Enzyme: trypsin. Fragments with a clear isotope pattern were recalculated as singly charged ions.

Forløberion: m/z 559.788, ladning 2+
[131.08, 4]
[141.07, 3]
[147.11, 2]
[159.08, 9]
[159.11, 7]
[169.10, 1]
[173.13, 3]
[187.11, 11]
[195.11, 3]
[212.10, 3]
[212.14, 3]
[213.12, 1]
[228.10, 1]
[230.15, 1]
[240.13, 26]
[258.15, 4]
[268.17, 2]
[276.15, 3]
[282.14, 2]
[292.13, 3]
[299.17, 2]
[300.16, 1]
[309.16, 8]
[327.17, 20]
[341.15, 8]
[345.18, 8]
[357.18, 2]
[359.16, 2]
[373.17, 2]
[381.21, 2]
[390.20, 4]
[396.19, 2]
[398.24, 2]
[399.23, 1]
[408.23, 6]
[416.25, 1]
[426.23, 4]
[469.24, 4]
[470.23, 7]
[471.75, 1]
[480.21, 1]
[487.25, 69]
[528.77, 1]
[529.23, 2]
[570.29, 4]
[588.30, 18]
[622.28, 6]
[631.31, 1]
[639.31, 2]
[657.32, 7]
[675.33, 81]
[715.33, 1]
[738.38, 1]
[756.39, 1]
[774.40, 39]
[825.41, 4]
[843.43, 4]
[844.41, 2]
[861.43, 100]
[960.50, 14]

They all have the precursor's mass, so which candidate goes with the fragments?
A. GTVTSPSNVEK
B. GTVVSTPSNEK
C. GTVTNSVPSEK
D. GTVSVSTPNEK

Choose D, GTVSVSTPNEK.

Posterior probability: 0.99
Explained peaks: a2 at 131.08, b2-18 at 141.07, y1 at 147.11, b2 at 159.08, int. VS-28 at 159.11, int. VS-18 at 169.10, int. VS at 187.11, int. PN at 212.10, a3 at 230.15, b3-18 at 240.13, b3 at 258.15, y2 at 276.15, b4-18 at 327.17, int. PNE at 341.15, b4 at 345.18, y3-17 at 373.17, y3 at 390.20, b5-18 at 426.23, y4-18 at 469.24, y4-17 at 470.23, y9-18^2+ at 471.75, y4 at 487.25, y5-18 at 570.29, y5 at 588.30, y6-18 at 657.32, y6 at 675.33, y7-18 at 756.39, y7 at 774.40, b9-18 at 825.41, b9 at 843.43, y8-17 at 844.41, y8 at 861.43, y9 at 960.50